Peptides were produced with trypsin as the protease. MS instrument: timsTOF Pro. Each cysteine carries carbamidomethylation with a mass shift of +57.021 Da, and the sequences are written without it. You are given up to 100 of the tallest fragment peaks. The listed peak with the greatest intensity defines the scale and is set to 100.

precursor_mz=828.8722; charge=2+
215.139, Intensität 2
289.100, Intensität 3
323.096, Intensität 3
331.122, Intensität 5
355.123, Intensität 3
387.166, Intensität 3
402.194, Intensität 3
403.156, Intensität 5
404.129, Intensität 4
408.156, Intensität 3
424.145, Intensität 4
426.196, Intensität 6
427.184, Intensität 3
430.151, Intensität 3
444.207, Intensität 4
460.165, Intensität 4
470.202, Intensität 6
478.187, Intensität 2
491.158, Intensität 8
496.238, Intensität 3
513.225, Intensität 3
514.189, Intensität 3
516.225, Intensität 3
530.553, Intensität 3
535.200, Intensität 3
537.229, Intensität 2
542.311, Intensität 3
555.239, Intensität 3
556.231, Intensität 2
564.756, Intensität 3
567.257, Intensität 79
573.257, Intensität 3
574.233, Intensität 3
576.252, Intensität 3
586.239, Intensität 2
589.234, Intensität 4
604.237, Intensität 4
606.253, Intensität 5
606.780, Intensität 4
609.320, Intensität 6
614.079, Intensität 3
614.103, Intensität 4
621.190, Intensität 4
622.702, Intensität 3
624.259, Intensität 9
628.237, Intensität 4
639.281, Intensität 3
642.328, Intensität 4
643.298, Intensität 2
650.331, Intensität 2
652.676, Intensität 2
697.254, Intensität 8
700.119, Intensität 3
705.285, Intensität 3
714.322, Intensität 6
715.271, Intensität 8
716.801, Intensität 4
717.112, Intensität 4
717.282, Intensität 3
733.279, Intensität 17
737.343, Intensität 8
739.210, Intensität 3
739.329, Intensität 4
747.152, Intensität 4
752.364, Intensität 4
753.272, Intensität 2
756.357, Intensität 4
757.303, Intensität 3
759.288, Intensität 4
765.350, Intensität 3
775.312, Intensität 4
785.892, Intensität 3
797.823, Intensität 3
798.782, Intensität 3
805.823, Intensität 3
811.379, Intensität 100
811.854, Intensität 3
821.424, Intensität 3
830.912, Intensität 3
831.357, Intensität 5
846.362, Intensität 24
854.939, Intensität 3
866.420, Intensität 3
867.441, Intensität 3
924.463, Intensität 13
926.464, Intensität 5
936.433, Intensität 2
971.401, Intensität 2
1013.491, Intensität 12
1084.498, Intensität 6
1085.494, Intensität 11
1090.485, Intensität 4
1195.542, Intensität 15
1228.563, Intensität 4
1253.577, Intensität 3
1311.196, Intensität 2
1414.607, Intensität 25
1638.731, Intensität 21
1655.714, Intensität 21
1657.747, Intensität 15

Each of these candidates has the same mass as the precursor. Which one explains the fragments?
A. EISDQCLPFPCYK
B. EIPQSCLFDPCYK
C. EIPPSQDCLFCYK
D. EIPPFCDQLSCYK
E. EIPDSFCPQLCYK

A
Count of matched b and y ions: 11 for A, 4 for B, 2 for C, 3 for D and 2 for E.

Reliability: 99%
Ion assignments: 811.379 = y6, 567.257 = y4, 1414.607 = y11, 846.362 = b7, 733.279 = b6, 924.463 = y7, 715.271 = b6-H2O, 1084.498 = y8, 470.202 = y3, 714.322 = y5, 331.122 = internal SDQ, 1090.485 = b9, 444.207 = internal ISDQ, 606.780 = y9++, 427.184 = b4-H2O, 555.239 = b5-H2O, 705.285 = a6, 215.139 = a2